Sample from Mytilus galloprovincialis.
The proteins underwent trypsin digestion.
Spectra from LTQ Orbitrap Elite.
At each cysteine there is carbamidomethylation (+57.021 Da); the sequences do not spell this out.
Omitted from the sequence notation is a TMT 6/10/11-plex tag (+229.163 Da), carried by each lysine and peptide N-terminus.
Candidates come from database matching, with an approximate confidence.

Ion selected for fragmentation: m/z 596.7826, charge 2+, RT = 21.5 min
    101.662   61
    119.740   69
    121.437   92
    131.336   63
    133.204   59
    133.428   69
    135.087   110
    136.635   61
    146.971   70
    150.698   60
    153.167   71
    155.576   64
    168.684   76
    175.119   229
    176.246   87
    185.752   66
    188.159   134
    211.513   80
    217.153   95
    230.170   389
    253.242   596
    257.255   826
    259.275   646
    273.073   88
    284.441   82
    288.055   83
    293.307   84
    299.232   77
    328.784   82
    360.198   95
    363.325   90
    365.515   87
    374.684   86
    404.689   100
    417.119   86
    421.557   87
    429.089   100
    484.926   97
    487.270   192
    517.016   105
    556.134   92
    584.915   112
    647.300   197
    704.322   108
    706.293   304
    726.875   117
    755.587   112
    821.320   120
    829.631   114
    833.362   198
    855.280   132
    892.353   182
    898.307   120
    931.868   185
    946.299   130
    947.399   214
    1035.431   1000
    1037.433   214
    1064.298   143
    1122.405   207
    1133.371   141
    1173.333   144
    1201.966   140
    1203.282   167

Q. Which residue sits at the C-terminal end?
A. R, arginine.

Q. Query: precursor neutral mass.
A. Take the m/z, subtract 1.00728, multiply what remains by 2, and you get 1191.551 Da.

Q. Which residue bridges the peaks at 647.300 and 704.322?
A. The observed gap, 57.022, agrees with the residue mass of glycine (G), 57.021.

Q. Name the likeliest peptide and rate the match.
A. AADCGENAR
Confidence in the match: almost certain

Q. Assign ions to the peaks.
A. 175.119 y1 | 230.170 tag ion | 360.198 y3 | 487.270 b3 | 647.300 b4 | 704.322 b5 | 706.293 y6 | 821.320 y7 | 833.362 b6 | 892.353 y8 | 947.399 b7

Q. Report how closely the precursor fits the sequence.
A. +0.1 ppm, based on a calculated m/z of 596.7825.